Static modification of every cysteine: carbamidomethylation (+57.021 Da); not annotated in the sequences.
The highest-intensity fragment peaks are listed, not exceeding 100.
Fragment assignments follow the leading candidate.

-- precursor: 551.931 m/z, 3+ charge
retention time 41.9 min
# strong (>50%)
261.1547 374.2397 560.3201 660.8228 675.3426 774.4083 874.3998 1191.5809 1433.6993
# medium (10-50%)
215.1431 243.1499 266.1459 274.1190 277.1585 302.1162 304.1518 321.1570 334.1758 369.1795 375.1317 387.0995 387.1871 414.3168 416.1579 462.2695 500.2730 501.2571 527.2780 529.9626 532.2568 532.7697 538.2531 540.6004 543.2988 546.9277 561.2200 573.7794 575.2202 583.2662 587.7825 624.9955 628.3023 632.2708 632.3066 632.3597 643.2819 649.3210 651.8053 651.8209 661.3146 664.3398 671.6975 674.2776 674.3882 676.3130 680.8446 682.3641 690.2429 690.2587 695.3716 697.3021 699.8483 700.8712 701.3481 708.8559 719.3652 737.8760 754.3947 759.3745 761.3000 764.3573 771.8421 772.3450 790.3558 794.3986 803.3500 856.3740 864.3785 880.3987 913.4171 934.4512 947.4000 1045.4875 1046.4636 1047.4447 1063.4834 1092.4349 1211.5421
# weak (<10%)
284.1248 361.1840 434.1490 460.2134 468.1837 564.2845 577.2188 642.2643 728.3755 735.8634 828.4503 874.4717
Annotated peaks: [(261.1547, "y2+"), (374.2397, "y3+"), (560.3201, "y4+"), (675.3426, "y5+"), (774.4083, "y6+"), (934.4512, "y7+"), (1063.4834, "y8+"), (532.2568, "y8++"), (1191.5809, "y9+"), (660.8228, "y10++"), (1433.6993, "y11+"), (334.1758, "b3+"), (880.3987, "b7+"), (543.2988, "y4-NH3+"), (1045.4875, "y8-H2O+"), (1046.4636, "y8-NH3+"), (587.7825, "y9-NH3++"), (651.8053, "y10-H2O++"), (708.8559, "y11-NH3++"), (632.2708, "b10-NH3++"), (369.1795, "internal-EKE-H2O"), (375.1317, "internal-CVD"), (387.1871, "internal-EKE"), (500.2730, "internal-LEKE")]
Peptide call: GYLEKECVDWLNK
How sure: 0.99
Molecular formula: C74H112N18O23S; Intensity explained: 46%; Bond coverage: 10 of 12; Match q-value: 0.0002; Order taken from the database: G1-Y2, N12-K13

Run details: The sample was digested using trypsin. Data were collected on timsTOF Pro.